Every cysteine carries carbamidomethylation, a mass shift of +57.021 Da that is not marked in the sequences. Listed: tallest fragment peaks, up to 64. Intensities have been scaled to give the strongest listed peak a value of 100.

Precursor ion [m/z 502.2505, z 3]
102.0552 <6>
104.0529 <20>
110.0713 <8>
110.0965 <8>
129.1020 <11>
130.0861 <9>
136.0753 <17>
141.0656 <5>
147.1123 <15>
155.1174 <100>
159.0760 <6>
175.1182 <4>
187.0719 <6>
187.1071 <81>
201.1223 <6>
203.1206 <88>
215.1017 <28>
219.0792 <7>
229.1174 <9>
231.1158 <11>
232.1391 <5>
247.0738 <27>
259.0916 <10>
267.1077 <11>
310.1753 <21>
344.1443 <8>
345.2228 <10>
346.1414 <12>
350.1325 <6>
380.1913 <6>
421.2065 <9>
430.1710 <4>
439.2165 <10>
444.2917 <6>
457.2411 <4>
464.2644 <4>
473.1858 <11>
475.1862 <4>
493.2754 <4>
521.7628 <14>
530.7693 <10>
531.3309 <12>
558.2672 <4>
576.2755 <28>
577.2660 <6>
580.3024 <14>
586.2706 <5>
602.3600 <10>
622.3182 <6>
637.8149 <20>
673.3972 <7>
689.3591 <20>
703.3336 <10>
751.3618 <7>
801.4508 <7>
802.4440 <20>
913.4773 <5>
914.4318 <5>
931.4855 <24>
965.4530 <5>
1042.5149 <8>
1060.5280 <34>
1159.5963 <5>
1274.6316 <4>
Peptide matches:
#1 VMDVEELLHEYK [0.99]
PTMs: none
Chemical formula: C67H105N15O22S
Calculated monoisotopic mass: 1503.7279 Da
Error: +1.2 ppm
Bonds covered: 11 of 11
Residues the ladder does not order: none
Assignments: 102.0552 E immonium | 104.0529 M immonium | 110.0713 H immonium | 129.1020 y1-H2O | 130.0861 y1-NH3 | 136.0753 Y immonium | 147.1123 y1 | 187.1071 int(DV-CO) | 201.1223 int(VE-CO) | 203.1206 a2 | 215.1017 int(DV) | 219.0792 int(MD-CO) | 229.1174 int(VE) | 231.1158 b2 | 247.0738 int(MD) | 259.0916 int(EE) | 267.1077 int(HE) | 310.1753 y2 | 344.1443 int(DVE) | 346.1414 b3 | 380.1913 int(LHE) | 421.2065 y3-H2O | 430.1710 int(HEY) | 439.2165 y3 | 457.2411 y7-H2O^2+ | 473.1858 int(DVEE) | 475.1862 int(MDVE) | 493.2754 int(ELLH) | 521.7628 y8-H2O^2+ | 530.7693 y8^2+ | 558.2672 y4-H2O | 576.2755 y4 | 580.3024 y9^2+ | 637.8149 y10^2+ | 689.3591 y5 | 703.3336 y11^2+ | 802.4440 y6 | 913.4773 y7-H2O | 931.4855 y7 | 1042.5149 y8-H2O | 1060.5280 y8 | 1159.5963 y9 | 1274.6316 y10

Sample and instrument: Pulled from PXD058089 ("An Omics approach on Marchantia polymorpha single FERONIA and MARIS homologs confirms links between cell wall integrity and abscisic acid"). Derived from Marchantia polymorpha. The sample: run type: fraction series; material: thallus with rhizoids; pooled conditions: Tak-1, Tak-2, Mpfer-1, Mpmri-1; extract: strong cation exchange fractionation; fraction: SCX fraction 8. The digesting enzyme was trypsin. The mass spectrometer used was Q Exactive Plus, with HCD as the fragmentation method.